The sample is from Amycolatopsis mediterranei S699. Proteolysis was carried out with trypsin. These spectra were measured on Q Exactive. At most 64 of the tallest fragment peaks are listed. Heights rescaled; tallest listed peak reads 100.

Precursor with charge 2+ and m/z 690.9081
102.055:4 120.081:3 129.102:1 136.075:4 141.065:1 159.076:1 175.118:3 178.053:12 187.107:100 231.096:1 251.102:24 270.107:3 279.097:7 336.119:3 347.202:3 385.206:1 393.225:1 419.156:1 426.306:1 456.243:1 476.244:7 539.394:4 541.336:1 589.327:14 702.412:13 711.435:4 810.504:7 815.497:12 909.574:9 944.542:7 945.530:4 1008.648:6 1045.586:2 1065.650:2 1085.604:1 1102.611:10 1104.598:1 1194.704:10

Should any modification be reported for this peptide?
Modifications to report: none.

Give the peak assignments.
187.107 (y2); 426.306 (b4); 539.394 (b5); 711.435 (b7); 810.504 (b8); 909.574 (b9); 1008.648 (b10); 1194.704 (b12); 385.206 (int(LGDV)); 102.055 (imm. E)

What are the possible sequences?
- KLLALGDVVVGEPA [0.99]
Probable second peptide in the scan: DYGTELLLETAR/2 at m/z 690.85, with 175.118 (y1); 279.097 (b2); 336.119 (b3); 347.202 (y3); 476.244 (y4); 589.327 (y5); 702.412 (y6); 815.497 (y7); 944.542 (y8); 1045.586 (y9); 1102.611 (y10)